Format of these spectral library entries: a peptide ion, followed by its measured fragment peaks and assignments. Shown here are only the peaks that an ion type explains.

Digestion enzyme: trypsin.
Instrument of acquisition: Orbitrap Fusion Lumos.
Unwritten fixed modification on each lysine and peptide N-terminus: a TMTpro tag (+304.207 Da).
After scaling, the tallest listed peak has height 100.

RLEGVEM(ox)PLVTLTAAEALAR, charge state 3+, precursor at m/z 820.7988
1325.770: 34% <y13>
1135.611: 17% <b7>
1115.641: 56% <y11>
1071.608: 14% <b7-64>
1016.570: 100% <y10>
988.573: 16% <b6>
915.522: 47% <y9>
802.439: 61% <y8>
799.465: 37% <precursor-64^3+>
773.433: 17% <b11^2+>
722.909: 22% <b10^2+>
701.392: 36% <y7>
673.377: 66% <b9^2+>
630.355: 26% <y6>
616.834: 25% <b8^2+>
568.307: 61% <b7^2+>
494.790: 48% <b6^2+>
430.275: 29% <y4>
175.119: 17% <y1>
Probability correct: 99%